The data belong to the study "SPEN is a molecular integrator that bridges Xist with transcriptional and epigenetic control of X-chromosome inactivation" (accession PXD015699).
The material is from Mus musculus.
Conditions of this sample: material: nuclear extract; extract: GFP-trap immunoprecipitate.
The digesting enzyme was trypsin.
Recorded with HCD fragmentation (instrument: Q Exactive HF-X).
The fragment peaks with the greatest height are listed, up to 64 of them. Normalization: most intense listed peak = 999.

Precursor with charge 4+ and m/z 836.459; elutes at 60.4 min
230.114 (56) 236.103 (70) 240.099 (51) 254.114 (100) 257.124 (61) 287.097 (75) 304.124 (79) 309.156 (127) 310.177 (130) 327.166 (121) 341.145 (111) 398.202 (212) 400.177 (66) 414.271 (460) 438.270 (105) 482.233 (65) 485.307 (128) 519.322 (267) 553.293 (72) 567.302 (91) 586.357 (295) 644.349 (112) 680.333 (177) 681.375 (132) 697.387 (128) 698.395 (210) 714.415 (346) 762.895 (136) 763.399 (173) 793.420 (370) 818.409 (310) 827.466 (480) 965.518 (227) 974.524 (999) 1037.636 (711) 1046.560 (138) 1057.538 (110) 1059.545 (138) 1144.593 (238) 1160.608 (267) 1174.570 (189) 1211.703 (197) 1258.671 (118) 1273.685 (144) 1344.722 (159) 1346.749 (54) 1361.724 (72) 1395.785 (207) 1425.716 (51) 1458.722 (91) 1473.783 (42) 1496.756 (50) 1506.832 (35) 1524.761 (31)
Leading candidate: LSAEAAHLPHLRPLPESQPSSSPLLQTAPGIK
Probability correct: 0.90
PTMs: none
Elemental formula: C149H244N42O45
Share of listed intensity explained: 57%
Cleavages seen: 11 of 31
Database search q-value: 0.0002
From protein: Nuclear receptor corepressor 2 (Ncor2, Q9WU42)
Observed mass: 3341.807 Da
Peak assignments:
230.114 (56) [QT internal] 236.103 (70) [unknown] 240.099 (51) [unknown] 254.114 (100) [unknown] 257.124 (61) [unknown] 287.097 (75) [unknown] 304.124 (79) [unknown] 309.156 (127) [unknown] 310.177 (130) [unknown] 327.166 (121) [TAPG internal] 341.145 (111) [unknown] 398.202 (212) [QTAP internal] 400.177 (66) [unknown] 414.271 (460) [y4+] 438.270 (105) [unknown] 482.233 (65) [unknown] 485.307 (128) [y5+] 519.322 (267) [y10++] 553.293 (72) [unknown] 567.302 (91) [unknown] 586.357 (295) [y6+] 644.349 (112) [unknown] 680.333 (177) [b7+] 681.375 (132) [unknown] 697.387 (128) [b13++] 698.395 (210) [y14++] 714.415 (346) [y7+] 762.895 (136) [unknown] 763.399 (173) [unknown] 793.420 (370) [b8+] 818.409 (310) [unknown] 827.466 (480) [unknown] 965.518 (227) [b18-H2O++] 974.524 (999) [b18++] 1037.636 (711) [y10+] 1046.560 (138) [unknown] 1057.538 (110) [unknown] 1059.545 (138) [unknown] 1144.593 (238) [b22-H2O++] 1160.608 (267) [unknown] 1174.570 (189) [unknown] 1211.703 (197) [y12+] 1258.671 (118) [b24++] 1273.685 (144) [unknown] 1344.722 (159) [unknown] 1346.749 (54) [unknown] 1361.724 (72) [unknown] 1395.785 (207) [y14+] 1425.716 (51) [unknown] 1458.722 (91) [unknown] 1473.783 (42) [unknown] 1496.756 (50) [unknown] 1506.832 (35) [unknown] 1524.761 (31) [unknown]